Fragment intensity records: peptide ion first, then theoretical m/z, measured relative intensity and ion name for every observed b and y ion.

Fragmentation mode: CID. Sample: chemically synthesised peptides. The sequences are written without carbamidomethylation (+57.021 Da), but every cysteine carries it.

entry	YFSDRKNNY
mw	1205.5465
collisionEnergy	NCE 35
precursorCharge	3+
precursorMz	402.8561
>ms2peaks
182.081=2 (y1)
296.124=1 (y2)
311.139=9 (b2)
335.153=1 (b5(2+))
347.685=5 (y5(2+))
405.199=1 (y6(2+))
410.167=1 (y3)
448.715=100 (y7(2+))
456.222=1 (b7(2+))
513.198=12 (b4)
513.244=12 (b8(2+))
522.249=62 (y8(2+))
538.262=1 (y4)
669.299=1 (b5)
694.363=1 (y5)
797.394=1 (b6)
809.390=1 (y6)
896.422=1 (y7)

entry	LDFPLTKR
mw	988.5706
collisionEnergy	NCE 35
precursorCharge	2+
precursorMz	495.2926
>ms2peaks
175.119=2 (y1)
229.118=5 (b2)
259.176=1 (y4(2+))
303.214=1 (y2)
307.703=12 (y5(2+))
376.187=3 (b3)
381.237=100 (y6(2+))
404.262=4 (y3)
408.237=1 (b7(2+))
438.751=8 (y7(2+))
473.239=2 (b4)
517.346=7 (y4)
586.324=1 (b5)
614.398=38 (y5)
687.371=1 (b6)
761.467=8 (y6)
815.466=1 (b7)
876.494=2 (y7)

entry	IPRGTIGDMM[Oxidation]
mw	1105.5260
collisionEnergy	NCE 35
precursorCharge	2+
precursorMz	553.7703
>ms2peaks
166.053=32 (y1)
211.144=2 (b2)
263.161=1 (b5(2+))
297.094=49 (y2)
348.214=2 (b7(2+))
367.245=7 (b3)
405.727=13 (b8(2+))
412.121=8 (y3)
424.267=3 (b4)
448.702=3 (y8(2+))
469.142=16 (y4)
471.247=16 (b9(2+))
497.228=69 (y9(2+))
525.314=27 (b5)
582.226=8 (y5)
638.398=39 (b6)
683.274=2 (y6)
695.420=17 (b7)
740.295=5 (y7)
810.447=76 (b8)
896.396=7 (y8)
941.487=100 (b9)
993.449=7 (y9)

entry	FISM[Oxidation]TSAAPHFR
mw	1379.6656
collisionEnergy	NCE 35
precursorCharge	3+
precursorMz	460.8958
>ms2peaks
161.597=1 (y2(2+))
175.119=2 (y1)
230.127=2 (y3(2+))
261.160=23 (b2)
278.653=7 (y4(2+))
314.172=5 (y5(2+))
322.187=2 (y2)
348.192=3 (b3)
349.690=1 (y6(2+))
393.206=1 (y7(2+))
459.246=1 (y3)
495.227=1 (b4)
517.248=6 (y9(2+))
530.250=1 (b10(2+))
556.299=12 (y4)
560.764=100 (y10(2+))
596.275=1 (b5)
603.784=3 (b11(2+))
617.306=7 (y11(2+))
627.336=12 (y5)
683.307=1 (b6)
698.373=2 (y6)
754.344=2 (b7)
785.405=1 (y7)
825.381=1 (b8)
886.453=2 (y8)

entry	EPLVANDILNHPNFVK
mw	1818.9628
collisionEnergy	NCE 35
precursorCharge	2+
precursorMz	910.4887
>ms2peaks
340.187=1 (b3)
393.250=19 (y3)
439.255=3 (b4)
507.293=3 (y4)
510.292=4 (b5)
541.311=1 (y9(2+))
604.345=55 (y5)
624.335=2 (b6)
655.846=4 (y11(2+))
657.346=1 (b12(2+))
691.365=18 (y12(2+))
714.367=1 (b13(2+))
739.362=4 (b7)
740.899=14 (y13(2+))
741.404=28 (y6)
787.902=35 (b14(2+))
797.441=100 (y14(2+))
837.436=13 (b15(2+))
845.967=18 (y15(2+))
852.446=7 (b8)
855.447=25 (y7)
965.530=4 (b9)
968.531=25 (y8)
1079.573=4 (b10)
1081.615=21 (y9)
1196.642=13 (y10)
1216.632=23 (b11)
1310.685=22 (y11)
1313.685=1 (b12)
1381.722=39 (y12)
1427.728=2 (b13)
1480.791=6 (y13)
1574.796=6 (b14)
1593.875=6 (y14)
1673.865=9 (b15)

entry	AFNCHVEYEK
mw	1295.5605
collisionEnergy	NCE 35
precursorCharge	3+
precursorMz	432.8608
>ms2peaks
147.113=1 (y1)
219.113=11 (b2)
220.113=1 (y3(2+))
276.155=1 (y2)
315.626=1 (b5(2+))
333.156=1 (b3)
334.169=1 (y5(2+))
365.160=1 (b6(2+))
402.698=3 (y6(2+))
439.219=1 (y3)
482.713=9 (y7(2+))
493.186=1 (b4)
511.213=1 (b8(2+))
539.735=100 (y8(2+))
568.261=2 (y4)
613.269=16 (y9(2+))
630.245=1 (b5)
667.330=1 (y5)
729.314=1 (b6)
804.389=2 (y6)
858.356=1 (b7)
964.419=1 (y7)
1021.420=1 (b8)

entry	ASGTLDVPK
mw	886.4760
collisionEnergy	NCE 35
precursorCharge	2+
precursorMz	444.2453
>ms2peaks
147.113=2 (y1)
159.076=25 (b2)
216.098=1 (b3)
244.166=44 (y2)
286.176=1 (y5(2+))
317.146=10 (b4)
343.234=14 (y3)
365.211=8 (y7(2+))
408.727=20 (y8(2+))
430.230=7 (b5)
458.261=15 (y4)
545.257=8 (b6)
571.345=28 (y5)
644.325=26 (b7)
672.393=10 (y6)
729.414=100 (y7)
741.378=2 (b8)
816.446=7 (y8)

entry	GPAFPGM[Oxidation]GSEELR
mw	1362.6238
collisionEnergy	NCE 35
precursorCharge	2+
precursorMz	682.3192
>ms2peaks
226.119=4 (b3)
288.203=3 (y2)
373.187=15 (b4)
417.246=1 (y3)
419.192=1 (y7(2+))
470.240=2 (b5)
496.229=17 (y9(2+))
527.261=1 (b6)
546.288=1 (y4)
569.763=27 (y10(2+))
605.282=1 (y11(2+))
633.320=1 (y5)
653.808=1 (y12(2+))
674.297=2 (b7)
690.342=4 (y6)
731.318=1 (b8)
818.350=1 (b9)
837.377=1 (y7)
894.399=5 (y8)
947.393=1 (b10)
991.451=100 (y9)
1076.435=3 (b11)
1138.520=5 (y10)
1189.519=1 (b12)
1209.557=2 (y11)